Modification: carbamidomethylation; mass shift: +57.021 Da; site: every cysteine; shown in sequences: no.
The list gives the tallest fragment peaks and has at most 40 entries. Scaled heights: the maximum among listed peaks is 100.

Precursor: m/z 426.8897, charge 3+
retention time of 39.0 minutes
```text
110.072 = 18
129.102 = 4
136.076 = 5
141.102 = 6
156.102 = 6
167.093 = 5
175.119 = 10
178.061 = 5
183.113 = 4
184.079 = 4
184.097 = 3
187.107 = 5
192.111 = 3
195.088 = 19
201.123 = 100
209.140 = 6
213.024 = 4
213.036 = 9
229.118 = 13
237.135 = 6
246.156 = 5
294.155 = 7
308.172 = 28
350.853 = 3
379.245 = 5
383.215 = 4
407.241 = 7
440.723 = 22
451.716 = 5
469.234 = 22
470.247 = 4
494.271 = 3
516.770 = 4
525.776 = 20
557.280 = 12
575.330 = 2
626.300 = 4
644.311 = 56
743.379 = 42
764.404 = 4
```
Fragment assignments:
175.119	y1 +R
246.156	y2 +A
383.215	y3 +H
192.111	y3^2+
470.247	y4 +S
557.280	y5 +S
644.311	y6 +S
743.379	y7 +V
440.723	y8^2+ +H
469.234	y9^2+ +G
525.776	y10^2+ +L
350.853	y10^3+
229.118	b2 +DI
626.300	y6-18
516.770	y10-18^2+
201.123	a2
167.093	internal-GH-28
187.107	internal-VS
195.088	internal-GH
209.140	internal-HV-28
237.135	internal-HV
294.155	internal-GHV
308.172	internal-LGH
407.241	internal-LGHV
110.072	imm. H
Likeliest peptide: DILGHVSSSHAR
Match probability: 0.99
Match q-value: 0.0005; Protein's organism: Stylophora pistillata; Order taken from the database: D1-I2

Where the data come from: The analysed material came from Stylophora pistillata. Bleached skeletal powder cross-linked with BS3 (5 or 10 mM), decalcified in 0.5 M EDTA into soluble and insoluble fractions, SDS-PAGE stacked, in-gel trypsin digestion; C18 reversed-phase LC-MS/MS on Q Exactive HF, cross-link search. Conditions of this sample: material: skeleton (cleaned skeletal powder); treatment: BS3 cross-linking; extract: EDTA-soluble skeletal organic matrix. Digestion was done with trypsin. Instrument used: Q Exactive HF.